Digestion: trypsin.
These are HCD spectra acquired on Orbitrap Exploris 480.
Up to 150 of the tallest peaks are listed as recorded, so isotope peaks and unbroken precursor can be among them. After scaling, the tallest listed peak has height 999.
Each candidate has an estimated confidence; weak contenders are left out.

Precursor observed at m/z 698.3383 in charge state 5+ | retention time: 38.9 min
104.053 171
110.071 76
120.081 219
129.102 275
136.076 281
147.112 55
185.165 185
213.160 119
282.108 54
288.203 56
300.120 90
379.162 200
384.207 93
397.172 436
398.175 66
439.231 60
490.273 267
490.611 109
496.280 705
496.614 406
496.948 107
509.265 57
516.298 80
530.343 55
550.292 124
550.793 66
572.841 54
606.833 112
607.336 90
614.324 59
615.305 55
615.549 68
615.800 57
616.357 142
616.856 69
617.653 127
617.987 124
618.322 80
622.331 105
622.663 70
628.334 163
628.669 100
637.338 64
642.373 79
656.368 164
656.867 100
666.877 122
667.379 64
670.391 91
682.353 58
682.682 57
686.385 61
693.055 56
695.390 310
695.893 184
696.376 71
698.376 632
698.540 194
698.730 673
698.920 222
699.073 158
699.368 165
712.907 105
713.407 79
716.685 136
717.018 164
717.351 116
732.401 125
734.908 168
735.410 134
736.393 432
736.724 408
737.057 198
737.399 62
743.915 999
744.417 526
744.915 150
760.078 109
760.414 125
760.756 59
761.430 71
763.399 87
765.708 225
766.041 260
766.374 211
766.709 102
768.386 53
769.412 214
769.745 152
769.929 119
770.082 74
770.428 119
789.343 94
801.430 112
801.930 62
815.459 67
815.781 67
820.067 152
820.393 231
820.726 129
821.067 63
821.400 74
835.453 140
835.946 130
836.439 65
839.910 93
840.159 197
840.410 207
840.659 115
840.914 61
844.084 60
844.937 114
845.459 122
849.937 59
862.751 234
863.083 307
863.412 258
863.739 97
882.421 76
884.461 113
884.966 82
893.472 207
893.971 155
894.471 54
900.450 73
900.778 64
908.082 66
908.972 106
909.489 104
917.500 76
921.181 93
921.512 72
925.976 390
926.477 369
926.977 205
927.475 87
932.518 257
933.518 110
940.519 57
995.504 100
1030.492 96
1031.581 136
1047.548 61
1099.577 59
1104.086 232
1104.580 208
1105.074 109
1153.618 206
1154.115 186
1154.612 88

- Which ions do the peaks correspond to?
  925.976 [y16^2+]; 926.477 [y16^2+ iso1]; 863.083 [y23^3+ iso1]; 136.076 [imm Y]; 766.041 [y20^3+ iso1]; 863.412 [y23^3+ iso2]; 862.751 [y23^3+]; 765.708 [y20^3+]; 120.081 [imm F]; 766.374 [y20^3+ iso2]; 926.977 [y16^2+ iso2]; 104.053 [imm M]; 717.018 [y19^3+ iso1]; 820.067 [y21^3+]; 716.685 [y19^3+]; 617.653 [y16^3+]; 550.292 [y4-NH3]; 617.987 [y16^3+ iso1]; 717.351 [y19^3+ iso2]; 766.709 [y20^3+ iso3]; 995.504 [y8]; 863.739 [y23^3+ iso3]; 1030.492 [b10]; 789.343 [b7]; 384.207 [y6^2+]; 927.475 [y16^2+ iso3]; 763.399 [y13^2+]; 618.322 [y16^3+ iso2]; 110.071 [imm H]; 882.421 [y7]; 900.450 [y24^3+]; 696.376 [y5]; 900.778 [y24^3+ iso1]; 439.231 [y3]; 682.353 [y18^3+]; 509.265 [y13^3+]; 682.682 [y18^3+ iso1]

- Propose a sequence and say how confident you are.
  1. MGDEKDLLGAYFCGHPLDSMRGVIDAEKYTR (confidence 0.99)

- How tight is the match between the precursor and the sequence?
  The deviation from the calculated m/z of 698.3347 is +5.2 ppm.

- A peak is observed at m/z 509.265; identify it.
  The ion observed at m/z 509.265 is y13^3+. It represents the last 13 residues (SMRGVIDAEKYTR), charge 3+.

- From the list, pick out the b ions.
  b7 and b10.